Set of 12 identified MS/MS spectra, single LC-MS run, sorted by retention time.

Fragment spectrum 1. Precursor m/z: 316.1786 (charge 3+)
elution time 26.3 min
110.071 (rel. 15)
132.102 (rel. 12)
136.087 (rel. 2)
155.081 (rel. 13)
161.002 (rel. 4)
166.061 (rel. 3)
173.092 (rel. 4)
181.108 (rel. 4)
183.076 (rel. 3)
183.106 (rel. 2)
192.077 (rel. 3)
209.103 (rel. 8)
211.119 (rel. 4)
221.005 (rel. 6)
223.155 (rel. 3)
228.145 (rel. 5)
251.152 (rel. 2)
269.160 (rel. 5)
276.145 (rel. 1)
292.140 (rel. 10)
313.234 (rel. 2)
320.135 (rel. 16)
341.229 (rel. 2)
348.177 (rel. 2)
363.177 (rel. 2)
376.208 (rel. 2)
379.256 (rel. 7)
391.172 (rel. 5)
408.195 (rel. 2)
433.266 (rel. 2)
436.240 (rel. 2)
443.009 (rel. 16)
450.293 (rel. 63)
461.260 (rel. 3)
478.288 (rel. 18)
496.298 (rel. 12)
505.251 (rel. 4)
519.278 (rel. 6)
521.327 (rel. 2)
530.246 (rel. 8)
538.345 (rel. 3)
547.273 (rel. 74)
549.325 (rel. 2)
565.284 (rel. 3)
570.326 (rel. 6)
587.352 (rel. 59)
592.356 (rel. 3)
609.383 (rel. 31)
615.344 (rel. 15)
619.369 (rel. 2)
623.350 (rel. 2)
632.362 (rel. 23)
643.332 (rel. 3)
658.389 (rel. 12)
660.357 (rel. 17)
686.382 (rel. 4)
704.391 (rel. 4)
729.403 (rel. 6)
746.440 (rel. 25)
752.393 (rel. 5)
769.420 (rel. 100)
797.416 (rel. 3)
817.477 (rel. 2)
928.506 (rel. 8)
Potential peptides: {"EAHARIHL": "99%"}
Monoisotopic mass: 945.5144 Da
Protein's organism: Homo sapiens
Neutral mass: 945.514 Da
Residues whose order the peaks leave open: none
Peaks accounted for:
b5-H2O: 547.27
y5: 609.38
y6: 746.44
HARI internal: 478.29
b6-H2O: 660.36
b3-H2O: 320.14
immonium H: 110.07
y1: 132.10
b4-H2O: 391.17
y2: 269.16
a2: 173.09
b2-H2O: 183.08
y5-NH3: 592.36
b5: 565.28
y4: 538.35
b7-H2O: 797.42
y2-H2O: 251.15
AHAR internal: 436.24
y7: 817.48
ARI internal: 341.23

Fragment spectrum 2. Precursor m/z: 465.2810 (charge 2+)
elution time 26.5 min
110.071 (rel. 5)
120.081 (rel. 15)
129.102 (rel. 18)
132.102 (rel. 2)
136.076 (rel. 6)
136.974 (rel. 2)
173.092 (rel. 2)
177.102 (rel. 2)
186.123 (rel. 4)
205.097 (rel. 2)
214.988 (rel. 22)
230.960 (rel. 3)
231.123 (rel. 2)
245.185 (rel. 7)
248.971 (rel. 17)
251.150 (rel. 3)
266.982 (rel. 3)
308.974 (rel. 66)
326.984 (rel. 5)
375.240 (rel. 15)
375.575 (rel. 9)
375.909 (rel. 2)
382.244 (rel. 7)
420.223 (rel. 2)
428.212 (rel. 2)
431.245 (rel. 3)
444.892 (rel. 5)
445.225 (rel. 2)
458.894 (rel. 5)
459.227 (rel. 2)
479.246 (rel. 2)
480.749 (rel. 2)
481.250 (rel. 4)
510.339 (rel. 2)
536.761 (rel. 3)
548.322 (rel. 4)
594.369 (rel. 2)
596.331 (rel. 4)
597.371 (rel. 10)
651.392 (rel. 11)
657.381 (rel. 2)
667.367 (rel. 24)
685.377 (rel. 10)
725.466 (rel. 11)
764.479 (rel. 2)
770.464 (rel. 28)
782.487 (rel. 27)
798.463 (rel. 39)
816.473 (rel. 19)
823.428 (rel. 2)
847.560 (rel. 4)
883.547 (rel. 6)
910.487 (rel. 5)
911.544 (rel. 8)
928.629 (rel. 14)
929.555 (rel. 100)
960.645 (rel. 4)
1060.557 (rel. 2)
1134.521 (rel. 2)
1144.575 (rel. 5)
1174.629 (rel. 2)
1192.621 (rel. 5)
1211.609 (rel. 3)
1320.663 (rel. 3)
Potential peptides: {"FGKSKHLL": "99%"}
Monoisotopic mass: 928.5494 Da
Protein's organism: Homo sapiens
Neutral mass: 928.547 Da
Residues whose order the peaks leave open: none
Peaks accounted for:
parent: 929.56
b7: 798.46
a7: 770.46
y7: 782.49
b6-H2O: 667.37
immonium F: 120.08
y6: 725.47
b6: 685.38
y5: 597.37
y2: 245.19
y3: 382.24
immonium H: 110.07
b5: 548.32
b2: 205.10
b4: 420.22
y7-H2O: 764.48
a6: 657.38
y1: 132.10
y4: 510.34
a2: 177.10

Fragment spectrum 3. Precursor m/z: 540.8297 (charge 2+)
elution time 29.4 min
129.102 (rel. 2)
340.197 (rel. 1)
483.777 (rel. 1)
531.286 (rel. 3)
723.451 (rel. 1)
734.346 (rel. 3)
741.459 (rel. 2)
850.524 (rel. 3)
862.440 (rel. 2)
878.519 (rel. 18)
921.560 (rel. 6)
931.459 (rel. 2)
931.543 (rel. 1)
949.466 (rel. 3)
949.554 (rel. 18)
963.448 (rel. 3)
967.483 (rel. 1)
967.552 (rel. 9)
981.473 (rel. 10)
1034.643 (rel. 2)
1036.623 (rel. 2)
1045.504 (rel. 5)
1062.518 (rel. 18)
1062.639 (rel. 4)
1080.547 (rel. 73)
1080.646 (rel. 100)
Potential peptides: {"TLREKLHAI": "90%"}
Monoisotopic mass: 1079.6451 Da
Protein's organism: Homo sapiens
Neutral mass: 1079.645 Da
Residues whose order the peaks leave open: T1-L6
Peaks accounted for:
parent: 1080.65
b8: 949.55
b7: 878.52
a8: 921.56
a7: 850.52
b6: 741.46
b6-H2O: 723.45
y3: 340.20
b8-H2O: 931.54

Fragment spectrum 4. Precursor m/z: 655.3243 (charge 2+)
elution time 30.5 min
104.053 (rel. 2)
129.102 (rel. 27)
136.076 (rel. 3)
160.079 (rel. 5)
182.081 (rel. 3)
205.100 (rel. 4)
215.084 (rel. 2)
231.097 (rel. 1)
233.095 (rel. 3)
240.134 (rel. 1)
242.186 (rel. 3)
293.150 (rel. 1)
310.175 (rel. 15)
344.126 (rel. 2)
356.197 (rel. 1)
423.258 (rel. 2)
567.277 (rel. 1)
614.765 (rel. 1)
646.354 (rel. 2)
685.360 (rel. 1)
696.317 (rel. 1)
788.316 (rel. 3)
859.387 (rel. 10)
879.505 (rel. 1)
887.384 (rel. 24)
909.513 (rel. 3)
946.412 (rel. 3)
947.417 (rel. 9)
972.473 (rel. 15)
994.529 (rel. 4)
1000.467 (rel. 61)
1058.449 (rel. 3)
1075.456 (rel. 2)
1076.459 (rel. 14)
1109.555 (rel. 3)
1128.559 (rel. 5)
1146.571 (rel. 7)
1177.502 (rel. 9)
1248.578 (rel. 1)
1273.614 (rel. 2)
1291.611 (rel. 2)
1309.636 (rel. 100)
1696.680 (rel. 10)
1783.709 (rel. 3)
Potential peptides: {"AEDDRGGSVIKY": "99%"}
Monoisotopic mass: 1308.6310 Da
Protein's organism: Homo sapiens
Neutral mass: 1308.634 Da
Residues whose order the peaks leave open: A1-E2, R5-S8
Peaks accounted for:
parent: 1309.64
b10: 1000.47
b9: 887.38
y2: 310.18
a10: 972.47
b11: 1128.56
y9: 994.53
y10: 1109.56
b8: 788.32
y1: 182.08
immonium Y: 136.08
y3: 423.26
y2-NH3: 293.15
y8: 879.51
Probable co-eluting peptide: MTESYEQEKY (2+, m/z 654.28): b2 233.10, y4 567.28, y5 696.32, y6 859.39, y7 946.41, y8 1075.46

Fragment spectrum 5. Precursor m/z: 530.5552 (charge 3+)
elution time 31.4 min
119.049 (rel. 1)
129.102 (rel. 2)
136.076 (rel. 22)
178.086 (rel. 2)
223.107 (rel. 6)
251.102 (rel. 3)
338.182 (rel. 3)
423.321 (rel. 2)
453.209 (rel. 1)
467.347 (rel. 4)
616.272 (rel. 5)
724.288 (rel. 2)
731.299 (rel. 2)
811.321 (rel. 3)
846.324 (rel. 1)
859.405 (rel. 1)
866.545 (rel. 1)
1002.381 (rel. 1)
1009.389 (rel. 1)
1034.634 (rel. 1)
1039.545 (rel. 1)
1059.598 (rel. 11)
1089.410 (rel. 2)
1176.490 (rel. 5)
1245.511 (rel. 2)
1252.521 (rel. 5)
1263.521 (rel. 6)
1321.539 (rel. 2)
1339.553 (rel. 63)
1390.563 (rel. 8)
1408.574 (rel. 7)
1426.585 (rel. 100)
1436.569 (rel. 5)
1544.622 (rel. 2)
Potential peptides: {"YSSSRYDDYDRY": "99%"}
Monoisotopic mass: 1588.6430 Da
Protein's organism: Homo sapiens
Neutral mass: 1588.644 Da
Residues whose order the peaks leave open: S4-R5
Peaks accounted for:
y11: 1426.59
y10: 1339.55
immonium Y: 136.08
b11-H2O: 1390.56
b11: 1408.57
a2: 223.11
y9: 1252.52
y4: 616.27
b2: 251.10
y2: 338.18
y5: 731.30
y10-H2O: 1321.54
y3: 453.21
y7: 1009.39
y6: 846.32

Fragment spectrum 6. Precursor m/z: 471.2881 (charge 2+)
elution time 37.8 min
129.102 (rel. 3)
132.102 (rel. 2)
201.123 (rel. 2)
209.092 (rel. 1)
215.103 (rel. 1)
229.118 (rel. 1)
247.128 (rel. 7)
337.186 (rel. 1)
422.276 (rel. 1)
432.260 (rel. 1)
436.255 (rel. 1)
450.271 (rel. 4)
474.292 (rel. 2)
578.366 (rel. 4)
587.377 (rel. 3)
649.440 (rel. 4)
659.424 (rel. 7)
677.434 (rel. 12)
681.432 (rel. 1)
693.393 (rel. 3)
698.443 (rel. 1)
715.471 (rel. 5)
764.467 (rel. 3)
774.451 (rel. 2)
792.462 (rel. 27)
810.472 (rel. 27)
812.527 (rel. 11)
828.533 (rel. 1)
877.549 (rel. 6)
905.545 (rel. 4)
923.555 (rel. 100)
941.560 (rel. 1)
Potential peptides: {"EPKLKVDL": "99%"}
Monoisotopic mass: 940.5593 Da
Protein's organism: Homo sapiens
Neutral mass: 940.562 Da
Residues whose order the peaks leave open: K5-V6
Peaks accounted for:
b7-H2O: 792.46
b7: 810.47
b6-H2O: 677.43
y7: 812.53
y2: 247.13
y6: 715.47
b4-H2O: 450.27
b5-H2O: 578.37
y5: 587.38
y1: 132.10
y4: 474.29
y6-NH3: 698.44
y2-H2O: 229.12
b2-H2O: 209.09
VD internal: 215.10
PKLKVD internal: 681.43
b3-H2O: 337.19

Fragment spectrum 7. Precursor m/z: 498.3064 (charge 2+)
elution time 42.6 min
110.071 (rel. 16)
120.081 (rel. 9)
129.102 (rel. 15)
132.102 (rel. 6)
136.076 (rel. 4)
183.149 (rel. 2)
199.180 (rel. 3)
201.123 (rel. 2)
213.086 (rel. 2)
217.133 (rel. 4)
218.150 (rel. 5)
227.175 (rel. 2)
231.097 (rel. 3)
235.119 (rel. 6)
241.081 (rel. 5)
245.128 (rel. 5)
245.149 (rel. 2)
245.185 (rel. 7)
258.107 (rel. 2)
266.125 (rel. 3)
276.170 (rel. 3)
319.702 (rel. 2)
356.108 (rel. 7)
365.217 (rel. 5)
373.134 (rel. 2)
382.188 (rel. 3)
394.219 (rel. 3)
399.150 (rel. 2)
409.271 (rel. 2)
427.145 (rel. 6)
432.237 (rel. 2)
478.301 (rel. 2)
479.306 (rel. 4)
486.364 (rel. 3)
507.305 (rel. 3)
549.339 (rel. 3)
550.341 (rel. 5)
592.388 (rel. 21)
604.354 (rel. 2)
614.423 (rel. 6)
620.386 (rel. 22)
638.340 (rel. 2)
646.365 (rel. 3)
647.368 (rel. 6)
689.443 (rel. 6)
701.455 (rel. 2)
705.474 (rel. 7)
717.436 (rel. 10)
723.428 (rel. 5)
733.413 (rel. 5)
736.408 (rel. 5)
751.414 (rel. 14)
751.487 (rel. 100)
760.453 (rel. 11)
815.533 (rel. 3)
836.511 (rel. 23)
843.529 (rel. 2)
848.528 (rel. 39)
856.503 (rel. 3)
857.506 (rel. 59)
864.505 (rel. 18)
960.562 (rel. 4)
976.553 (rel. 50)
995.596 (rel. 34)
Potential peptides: {"FPHQKLLL": "99%"}
Monoisotopic mass: 994.5964 Da
Protein's organism: Homo sapiens
Neutral mass: 994.598 Da
Residues whose order the peaks leave open: none
Peaks accounted for:
y6: 751.49
y7: 848.53
parent: 995.60
a7: 836.51
b7: 864.51
immonium H: 110.07
b6: 751.41
PHQKLL internal: 717.44
immonium F: 120.08
y2: 245.19
y1: 132.10
y5: 614.42
b6-H2O: 733.41
a6: 723.43
b2: 245.13
a2: 217.13
HQKL internal: 507.31
HQK internal: 394.22
b3: 382.19
y4: 486.36
b5: 638.34
y2-H2O: 227.18
PHQKL internal: 604.35

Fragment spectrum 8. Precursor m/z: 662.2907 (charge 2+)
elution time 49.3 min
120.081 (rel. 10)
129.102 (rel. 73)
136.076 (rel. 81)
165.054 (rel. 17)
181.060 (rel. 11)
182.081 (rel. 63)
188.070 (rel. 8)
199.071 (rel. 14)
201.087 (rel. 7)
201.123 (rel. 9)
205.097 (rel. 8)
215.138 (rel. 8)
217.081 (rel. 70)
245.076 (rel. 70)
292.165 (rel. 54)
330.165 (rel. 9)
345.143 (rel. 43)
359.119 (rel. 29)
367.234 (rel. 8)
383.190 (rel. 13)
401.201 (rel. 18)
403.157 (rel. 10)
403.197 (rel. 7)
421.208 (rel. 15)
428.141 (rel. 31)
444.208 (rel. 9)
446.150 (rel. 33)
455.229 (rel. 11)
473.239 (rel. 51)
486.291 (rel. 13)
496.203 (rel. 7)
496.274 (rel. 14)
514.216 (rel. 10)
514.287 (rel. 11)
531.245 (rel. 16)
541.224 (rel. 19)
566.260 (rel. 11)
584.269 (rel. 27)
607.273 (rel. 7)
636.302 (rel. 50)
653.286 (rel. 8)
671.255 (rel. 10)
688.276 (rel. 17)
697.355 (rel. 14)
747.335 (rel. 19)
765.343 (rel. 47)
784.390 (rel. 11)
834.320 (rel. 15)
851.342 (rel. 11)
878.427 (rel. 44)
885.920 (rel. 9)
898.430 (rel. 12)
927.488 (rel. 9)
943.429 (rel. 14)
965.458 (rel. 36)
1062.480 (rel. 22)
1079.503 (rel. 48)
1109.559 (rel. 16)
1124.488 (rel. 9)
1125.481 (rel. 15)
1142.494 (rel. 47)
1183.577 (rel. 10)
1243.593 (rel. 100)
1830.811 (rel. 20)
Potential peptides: {"DENSLEYKYY": "99%"}
Monoisotopic mass: 1322.5667 Da
Protein's organism: Homo sapiens
Neutral mass: 1322.567 Da
Residues whose order the peaks leave open: D1-E2
Peaks accounted for:
immonium Y: 136.08
a2: 217.08
b2: 245.08
y1: 182.08
YK internal: 292.17
y3: 473.24
y4: 636.30
y8: 1079.50
b9: 1142.49
y5: 765.34
y6: 878.43
y2: 345.14
y7: 965.46
b4: 446.15
b4-H2O: 428.14
b3: 359.12
EYKY internal: 584.27
y8-NH3: 1062.48
y5-H2O: 747.34
b5-H2O: 541.22
b6: 688.28
y8-H2O²⁺: 531.25
b7-NH3: 834.32
EYK internal: 421.21
b7: 851.34
y3-H2O: 455.23
b6-NH3: 671.26
ENSL internal: 444.21
SLE internal: 330.17
SL internal: 201.12
b9-H2O: 1124.49
parent-H2O²⁺: 653.29
EYK-H2O internal: 403.20

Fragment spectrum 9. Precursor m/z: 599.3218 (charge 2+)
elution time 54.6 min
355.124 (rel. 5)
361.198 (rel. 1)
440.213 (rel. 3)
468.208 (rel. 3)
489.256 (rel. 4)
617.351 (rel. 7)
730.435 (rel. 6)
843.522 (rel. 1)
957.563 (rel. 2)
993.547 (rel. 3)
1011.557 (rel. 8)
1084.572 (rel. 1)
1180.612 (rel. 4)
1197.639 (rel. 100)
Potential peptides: {"[-17.0265]-QENLLKQRW": "99%"}
Monoisotopic mass: 1196.6302 Da
Protein's organism: Homo sapiens
Neutral mass: 1196.629 Da
Residues whose order the peaks leave open: Q1-E2
Peaks accounted for:
parent: 1197.64
y4: 617.35
y5: 730.44
b3: 355.12
y3: 489.26
b4: 468.21
b8: 993.55
a4: 440.21
y7: 957.56
y6: 843.52
y2: 361.20

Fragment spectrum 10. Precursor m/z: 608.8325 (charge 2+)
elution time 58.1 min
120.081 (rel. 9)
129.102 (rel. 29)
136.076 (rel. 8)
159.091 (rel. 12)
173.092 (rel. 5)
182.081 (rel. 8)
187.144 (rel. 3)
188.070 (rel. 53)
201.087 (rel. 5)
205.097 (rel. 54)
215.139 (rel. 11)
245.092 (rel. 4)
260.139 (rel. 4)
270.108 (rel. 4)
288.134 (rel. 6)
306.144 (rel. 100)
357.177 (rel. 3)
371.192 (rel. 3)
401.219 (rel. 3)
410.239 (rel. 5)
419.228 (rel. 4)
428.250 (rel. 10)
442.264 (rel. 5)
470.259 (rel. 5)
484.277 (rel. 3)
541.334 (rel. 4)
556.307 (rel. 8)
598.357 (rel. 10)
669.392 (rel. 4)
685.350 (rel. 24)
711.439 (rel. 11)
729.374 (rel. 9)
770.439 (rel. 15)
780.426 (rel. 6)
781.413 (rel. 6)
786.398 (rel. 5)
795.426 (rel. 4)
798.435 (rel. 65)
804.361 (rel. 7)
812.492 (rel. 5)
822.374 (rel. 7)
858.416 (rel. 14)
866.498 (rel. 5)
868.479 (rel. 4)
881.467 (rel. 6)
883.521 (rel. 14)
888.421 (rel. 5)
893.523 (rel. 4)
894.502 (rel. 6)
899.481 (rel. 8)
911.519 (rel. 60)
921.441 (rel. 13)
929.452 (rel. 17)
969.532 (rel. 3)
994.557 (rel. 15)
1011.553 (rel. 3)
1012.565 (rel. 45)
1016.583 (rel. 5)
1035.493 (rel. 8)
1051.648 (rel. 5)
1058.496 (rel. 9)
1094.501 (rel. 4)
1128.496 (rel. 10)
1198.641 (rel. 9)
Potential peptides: {"AEKVQEIITW": "99%"}
Monoisotopic mass: 1215.6499 Da
Protein's organism: Homo sapiens
Neutral mass: 1215.650 Da
Residues whose order the peaks leave open: A1-E2, K3-V4
Peaks accounted for:
y2: 306.14
b7: 798.44
b8: 911.52
y1: 205.10
b9: 1012.57
b6: 685.35
a7: 770.44
b9-H2O: 994.56
a8: 883.52
immonium W: 159.09
IT internal: 215.14
b4: 428.25
b5: 556.31
b7-H2O: 780.43
b7-NH3: 781.41
y2-H2O: 288.13
a2: 173.09
b2: 201.09
b4-H2O: 410.24
VQEI internal: 470.26
y8: 1016.58
y3: 419.23
IT-CO internal: 187.14
QEII internal: 484.28
QEI internal: 371.19
VQE internal: 357.18
y3-H2O: 401.22
Probable co-eluting peptide: ASEAEMRLFY (2+, m/z 608.79): y1 182.08, y5 729.37, y6 858.42, b8 888.42, y7 929.45, b9 1035.49, y8 1058.50

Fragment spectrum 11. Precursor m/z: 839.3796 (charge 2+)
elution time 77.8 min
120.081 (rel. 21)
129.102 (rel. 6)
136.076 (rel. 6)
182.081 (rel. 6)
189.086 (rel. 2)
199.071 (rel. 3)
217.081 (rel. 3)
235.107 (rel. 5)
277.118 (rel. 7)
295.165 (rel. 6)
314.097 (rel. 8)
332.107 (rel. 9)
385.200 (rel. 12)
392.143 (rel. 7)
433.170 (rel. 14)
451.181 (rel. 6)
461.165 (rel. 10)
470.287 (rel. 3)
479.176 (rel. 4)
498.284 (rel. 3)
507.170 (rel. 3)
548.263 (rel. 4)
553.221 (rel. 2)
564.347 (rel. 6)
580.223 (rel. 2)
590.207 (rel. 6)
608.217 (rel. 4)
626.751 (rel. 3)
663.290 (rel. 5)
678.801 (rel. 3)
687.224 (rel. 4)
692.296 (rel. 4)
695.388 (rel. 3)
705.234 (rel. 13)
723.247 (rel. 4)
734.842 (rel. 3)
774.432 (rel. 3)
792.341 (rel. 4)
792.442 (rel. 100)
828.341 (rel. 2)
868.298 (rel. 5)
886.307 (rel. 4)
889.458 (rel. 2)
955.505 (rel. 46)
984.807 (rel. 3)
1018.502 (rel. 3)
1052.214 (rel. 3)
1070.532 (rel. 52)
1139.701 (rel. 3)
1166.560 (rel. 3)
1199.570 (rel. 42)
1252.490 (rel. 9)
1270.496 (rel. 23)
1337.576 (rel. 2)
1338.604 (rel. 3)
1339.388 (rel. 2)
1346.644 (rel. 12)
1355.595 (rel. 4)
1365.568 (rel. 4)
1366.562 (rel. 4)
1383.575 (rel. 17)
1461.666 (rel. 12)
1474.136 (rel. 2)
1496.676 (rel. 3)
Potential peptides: {"ESDFEDYPMRILY": "99%"}
Monoisotopic mass: 1676.7392 Da
Protein's organism: Homo sapiens
Neutral mass: 1676.745 Da
Residues whose order the peaks leave open: E1-S2
Peaks accounted for:
y6: 792.44
y8: 1070.53
y7: 955.51
y9: 1199.57
b10: 1270.50
immonium F: 120.08
b11: 1383.58
b6-H2O: 705.23
y10: 1346.64
PMR internal: 385.20
y11: 1461.67
b4-H2O: 461.17
b3: 332.11
b10-H2O: 1252.49
b3-H2O: 314.10
DFE internal: 392.14
FE internal: 277.12
immonium Y: 136.08
y4: 564.35
a4: 451.18
y2: 295.17
b5-H2O: 590.21
y1: 182.08
b7-H2O: 868.30
b11²⁺: 692.30
b11-NH3: 1366.56
b7: 886.31
a11: 1355.60
b4: 479.18
b5: 608.22
b11-H2O: 1365.57
YPMR internal: 548.26
b6: 723.25
b12: 1496.68
PMRI internal: 498.28
b2-H2O: 199.07
b2: 217.08
DFED internal: 507.17
y5: 695.39
b10-H2O²⁺: 626.75
a2: 189.09
a5: 580.22

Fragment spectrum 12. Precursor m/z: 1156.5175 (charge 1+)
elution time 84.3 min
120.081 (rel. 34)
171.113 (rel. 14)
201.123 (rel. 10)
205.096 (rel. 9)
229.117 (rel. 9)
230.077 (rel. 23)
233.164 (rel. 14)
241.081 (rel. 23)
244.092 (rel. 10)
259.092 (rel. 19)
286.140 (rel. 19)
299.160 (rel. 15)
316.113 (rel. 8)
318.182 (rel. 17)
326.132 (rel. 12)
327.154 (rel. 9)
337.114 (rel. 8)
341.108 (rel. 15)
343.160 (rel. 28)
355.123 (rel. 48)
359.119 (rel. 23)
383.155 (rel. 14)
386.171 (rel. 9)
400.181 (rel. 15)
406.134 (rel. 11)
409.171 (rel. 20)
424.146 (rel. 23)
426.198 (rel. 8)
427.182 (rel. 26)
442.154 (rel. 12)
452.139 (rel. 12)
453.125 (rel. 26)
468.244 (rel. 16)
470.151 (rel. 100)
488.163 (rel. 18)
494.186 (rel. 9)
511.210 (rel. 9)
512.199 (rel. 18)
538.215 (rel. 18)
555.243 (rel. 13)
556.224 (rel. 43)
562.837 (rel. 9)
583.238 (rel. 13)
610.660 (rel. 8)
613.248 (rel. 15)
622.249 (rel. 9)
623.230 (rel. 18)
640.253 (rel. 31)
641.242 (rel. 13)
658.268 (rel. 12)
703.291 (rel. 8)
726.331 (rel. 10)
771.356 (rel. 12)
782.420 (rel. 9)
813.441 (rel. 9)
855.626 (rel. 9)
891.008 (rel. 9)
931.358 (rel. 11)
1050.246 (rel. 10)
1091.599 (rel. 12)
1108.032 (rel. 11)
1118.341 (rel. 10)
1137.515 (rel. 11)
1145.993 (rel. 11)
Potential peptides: {"EENDLGLFGY": "90%"}
Monoisotopic mass: 1155.5084 Da
Protein's organism: Homo sapiens
Neutral mass: 1155.510 Da
Residues whose order the peaks leave open: N3-D4, L5-G6, F8-Y10
Peaks accounted for:
immonium F: 120.08
b6-H2O: 640.25
b2: 259.09
b4: 488.16
b5-H2O: 583.24
b6-NH3: 641.24
b6: 658.27
b7: 771.36
y3: 386.17

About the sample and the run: Source organism: Homo sapiens. The sample: strain: C8166; material: T cell line cells; treatment: uninfected; extract: HLA class I-bound peptides (W6/32 immunoprecipitation). Was there a digestion step? No, the peptides were measured without protease treatment. Acquisition instrument: Orbitrap Fusion Lumos.